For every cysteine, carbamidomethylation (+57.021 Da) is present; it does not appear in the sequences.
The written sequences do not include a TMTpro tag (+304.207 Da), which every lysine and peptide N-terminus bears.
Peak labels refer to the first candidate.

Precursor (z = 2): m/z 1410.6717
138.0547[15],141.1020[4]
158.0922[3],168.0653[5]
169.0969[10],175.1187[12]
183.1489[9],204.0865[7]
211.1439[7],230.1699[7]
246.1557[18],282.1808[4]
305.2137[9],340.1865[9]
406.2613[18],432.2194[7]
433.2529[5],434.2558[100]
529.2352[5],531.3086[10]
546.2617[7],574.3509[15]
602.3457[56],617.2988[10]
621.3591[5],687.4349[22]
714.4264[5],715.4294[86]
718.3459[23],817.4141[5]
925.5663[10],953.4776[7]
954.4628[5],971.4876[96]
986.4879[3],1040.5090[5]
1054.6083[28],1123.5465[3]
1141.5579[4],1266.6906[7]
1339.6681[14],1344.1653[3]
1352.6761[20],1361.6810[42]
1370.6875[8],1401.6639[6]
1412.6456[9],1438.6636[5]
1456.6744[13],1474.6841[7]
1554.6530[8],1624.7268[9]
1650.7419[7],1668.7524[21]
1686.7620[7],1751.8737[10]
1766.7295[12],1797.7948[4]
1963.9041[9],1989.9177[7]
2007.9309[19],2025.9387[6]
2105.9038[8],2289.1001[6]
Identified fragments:
y1 +R 175.1187
y2 +A 246.1557
y4 +GE 432.2194
y5 +N 546.2617
y6 +A 617.2988
y7 +T 718.3459
y8 +V 817.4141
y10 +PG 971.4876
y16 1554.6530
y18 +PD 1766.7295
y21 +PLE 2105.9038
b1 +E 434.2558
b2 +P 531.3086
b3 +A 602.3457
b4 +L 715.4294
b6 +PL 925.5663
b7 +E 1054.6083
b9 +PD 1266.6906
y1-NH3 158.0922
y5-NH3 529.2352
y10-H2O 953.4776
y10-NH3 954.4628
y11-H3PO4 1040.5090
y12-H3PO4 1141.5579
y16-H3PO4 1456.6744
y18-H3PO4 1668.7524
y19-H3PO4 1797.7948
y21-H3PO4 2007.9309
y24-H3PO4 2289.1001
b15-H3PO4 1751.8737
a1 406.2613
a3 574.3509
a4 687.4349
precursor-H3PO4^2 1361.6810
precursor-H2O^2 1401.6639
int. PA-CO 141.1020
int. PA 169.0969
int. LP-CO 183.1489
int. LP 211.1439
int. PAL 282.1808
int. PLE 340.1865
int. PALPLE 621.3591
intact tag 305.2137
Assignment: EPALPLEPDSGGNTS(ph)PGVTANGEAR
Conf.: 98%
Alternative assignments: -
Modified residues: phosphorylation on S15
Calculated monoisotopic mass: 2819.3299 Da
Error: -0.4 ppm
Explained intensity: 83%
Stretches of unproven order: P5-L6, P8-D9, S10-S15, P16-G17, G22-E23

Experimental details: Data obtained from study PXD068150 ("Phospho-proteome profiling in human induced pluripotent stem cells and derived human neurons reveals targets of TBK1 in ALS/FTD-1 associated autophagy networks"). The biological material was derived from Homo sapiens. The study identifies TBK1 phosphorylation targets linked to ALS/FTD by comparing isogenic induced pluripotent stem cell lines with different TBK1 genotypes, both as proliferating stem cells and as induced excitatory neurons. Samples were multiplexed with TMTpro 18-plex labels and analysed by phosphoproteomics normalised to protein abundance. Experimental condition: method: TMTpro 18-plex, Orbitrap HCD MS2. The sample was digested using trypsin. Ion dissociation was performed by HCD.